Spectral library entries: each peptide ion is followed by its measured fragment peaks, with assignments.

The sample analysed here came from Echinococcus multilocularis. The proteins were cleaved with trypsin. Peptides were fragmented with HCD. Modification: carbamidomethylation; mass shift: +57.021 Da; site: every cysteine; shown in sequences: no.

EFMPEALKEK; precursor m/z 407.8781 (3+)
86.097; 100% = immonium L/I
102.055; 11% = a1
104.053; 59% = immonium M
110.072; 14%
117.103; 7%
120.081; 75% = immonium F
129.102; 62% = y1-H2O
130.086; 19% = y1-NH3
136.076; 61%
147.113; 32% = y1
157.134; 5%
158.092; 6%
171.076; 5%
173.129; 9%
175.119; 30%
177.102; 7%
182.081; 6%
183.113; 6%
185.165; 5%
187.144; 4%
189.087; 9%
197.129; 6%
199.108; 16%
199.181; 66%
200.139; 14%
201.123; 8%
203.118; 4%
207.113; 4%
211.107; 5%
215.139; 6%
219.149; 5%
227.103; 16%
227.175; 18%
228.134; 10%
231.113; 23%
233.092; 7%
233.165; 8%
240.135; 5%
244.165; 6%
249.123; 10% = a2
251.098; 5%
258.145; 7% = y2-H2O
276.154; 5% = y2
294.184; 8%
295.163; 8%
298.140; 9% = PEA internal
302.659; 8%
322.187; 29%
347.168; 4%
404.251; 6% = y3
442.268; 5% = EALK internal
460.250; 5%
473.283; 9%
474.268; 9%
517.335; 5% = y4
536.283; 6%
586.369; 10%
587.353; 19%
588.369; 19% = y5
597.340; 5%
651.307; 11%
698.388; 5%
717.414; 14% = y6
814.464; 6% = y7
Assignment confidence: 99%

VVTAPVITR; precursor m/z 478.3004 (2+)
70.066; 24% = immonium P
72.082; 100% = immonium V
74.061; 4% = immonium T
84.045; 7%
84.081; 8%
86.097; 39% = immonium L/I
89.072; 46%
101.071; 5%
102.056; 6%
110.072; 9%
112.087; 4% = immonium R-NH3
113.071; 4%
115.087; 16%
120.081; 18%
129.102; 12%
133.043; 21%
136.076; 11%
141.066; 7%
145.097; 7% = TA-CO internal
147.112; 4%
158.093; 6% = y1-NH3
159.076; 6%
169.134; 6% = PV-CO internal
171.149; 86% = a2
173.092; 4% = TA internal
175.119; 37% = y1
178.064; 7%
183.113; 4% = VT-H2O internal
197.128; 9% = PV internal
199.144; 31% = b2
199.179; 10%
201.124; 4% = VT internal
204.080; 11%
215.049; 15%
215.970; 8%
227.176; 6%
232.075; 14%
246.126; 15%
274.122; 9%
282.181; 12% = b3-H2O
293.189; 11% = y5++
300.191; 7% = b3
301.096; 8%
310.214; 4% = PVI internal
321.156; 7%
325.224; 6%
338.182; 14%
353.220; 4% = b4-H2O
359.204; 4%
372.224; 3% = y3-NH3
387.208; 5%
389.250; 6% = y3
451.266; 17%
472.289; 3%
488.318; 4% = y4
550.270; 4%
564.350; 21%
568.346; 5% = y5-NH3
585.372; 45% = y5
656.408; 12% = y6
658.364; 4%
698.425; 5%
724.380; 39%
757.456; 63% = y7
Assignment confidence: 99%